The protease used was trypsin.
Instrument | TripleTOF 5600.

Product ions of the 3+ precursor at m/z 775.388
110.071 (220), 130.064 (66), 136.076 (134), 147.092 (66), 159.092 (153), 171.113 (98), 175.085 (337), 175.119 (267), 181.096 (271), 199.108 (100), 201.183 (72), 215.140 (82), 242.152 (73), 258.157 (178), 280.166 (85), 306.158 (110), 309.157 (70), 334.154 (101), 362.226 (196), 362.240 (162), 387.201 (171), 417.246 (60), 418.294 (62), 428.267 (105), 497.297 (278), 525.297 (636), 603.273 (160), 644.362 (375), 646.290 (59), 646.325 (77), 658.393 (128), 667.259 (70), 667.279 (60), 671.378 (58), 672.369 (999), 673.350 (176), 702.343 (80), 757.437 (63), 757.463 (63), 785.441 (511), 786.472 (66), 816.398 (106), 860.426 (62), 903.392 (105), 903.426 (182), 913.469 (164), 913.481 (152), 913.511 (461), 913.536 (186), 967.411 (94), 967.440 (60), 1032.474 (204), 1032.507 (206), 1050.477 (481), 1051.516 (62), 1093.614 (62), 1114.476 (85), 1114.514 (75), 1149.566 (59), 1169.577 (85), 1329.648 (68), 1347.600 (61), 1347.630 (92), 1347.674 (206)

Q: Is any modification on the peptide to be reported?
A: Yes - an iTRAQ 8-plex tag on the N-terminus and oxidation on M16.

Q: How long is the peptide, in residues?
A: 17 residues long.

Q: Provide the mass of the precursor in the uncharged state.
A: Neutral mass = 3 × (m/z − 1.00728) = 2323.142 Da.

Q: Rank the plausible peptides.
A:
- [+304.2054]-GYFIQPTVFSNVTDEM[+15.9949]R, near certain, 99%

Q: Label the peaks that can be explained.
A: [(136.076, "imm Y"), (175.119, "y1"), (258.157, "y2-CH4SO"), (362.240, "b1"), (387.201, "y3-CH4SO"), (497.297, "a2"), (525.297, "b2"), (603.273, "y5-CH4SO"), (644.362, "a3"), (667.279, "y5"), (672.369, "b3"), (702.343, "y6-CH4SO"), (785.441, "b4"), (913.511, "b5"), (967.411, "y8"), (1093.614, "b7-H2O"), (1114.476, "y9")]

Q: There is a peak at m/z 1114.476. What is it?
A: The ion y9 accounts for m/z 1114.476: the last 9 residues (FSNVTDEMR), charge 1+.

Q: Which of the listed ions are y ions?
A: y1, y5, y8 and y9.

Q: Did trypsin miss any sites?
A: No missed sites.

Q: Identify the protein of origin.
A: Aldehyde dehydrogenase domain-containing protein (ALDH1A1, A0ABI7Y9T4), residues 379 to 395.